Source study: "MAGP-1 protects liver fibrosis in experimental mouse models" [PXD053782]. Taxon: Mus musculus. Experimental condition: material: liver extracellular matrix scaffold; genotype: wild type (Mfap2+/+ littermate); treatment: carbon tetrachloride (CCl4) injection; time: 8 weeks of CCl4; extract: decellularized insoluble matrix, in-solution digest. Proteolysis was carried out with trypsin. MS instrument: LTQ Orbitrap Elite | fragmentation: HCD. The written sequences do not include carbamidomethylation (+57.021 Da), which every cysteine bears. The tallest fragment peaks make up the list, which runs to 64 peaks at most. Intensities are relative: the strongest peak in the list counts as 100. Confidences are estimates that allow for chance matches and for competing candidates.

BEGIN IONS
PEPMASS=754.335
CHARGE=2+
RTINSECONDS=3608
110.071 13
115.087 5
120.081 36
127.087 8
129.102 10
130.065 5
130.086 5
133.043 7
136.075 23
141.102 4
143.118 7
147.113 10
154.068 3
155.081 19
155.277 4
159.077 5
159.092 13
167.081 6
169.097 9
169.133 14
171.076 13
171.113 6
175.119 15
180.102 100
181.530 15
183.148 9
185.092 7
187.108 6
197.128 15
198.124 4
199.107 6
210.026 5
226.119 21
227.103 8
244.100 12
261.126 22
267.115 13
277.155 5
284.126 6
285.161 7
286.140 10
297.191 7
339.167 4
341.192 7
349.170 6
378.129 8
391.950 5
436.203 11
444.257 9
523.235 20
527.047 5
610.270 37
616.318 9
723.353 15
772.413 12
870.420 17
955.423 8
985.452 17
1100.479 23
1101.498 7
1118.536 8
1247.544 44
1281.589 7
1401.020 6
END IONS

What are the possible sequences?
1) LM(+15.99)FN(+0.98)DFLSSSSDK - 99%

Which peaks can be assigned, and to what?
y_1 147.113, y_3 349.170, y_4 436.203, y_5 523.235, y_6 610.270, y_7 723.353, y_8 870.420, y_10 1100.479, y_11 1247.544, b_2 261.126, y_1-H2O 129.102, y_1-NH3 130.086, b_2-CH4SO 197.128, internal-FN(+0.98)D 378.129, imm. F 120.081

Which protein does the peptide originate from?
Hydroxymethylglutaryl-CoA synthase, mitochondrial (Hmgcs2, P54869), residues 315 to 327.

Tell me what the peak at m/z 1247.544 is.
The peak at m/z 1247.544 is y_11: the last 11 residues (FNDFLSSSSDK), charge 1+.

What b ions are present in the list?
b2.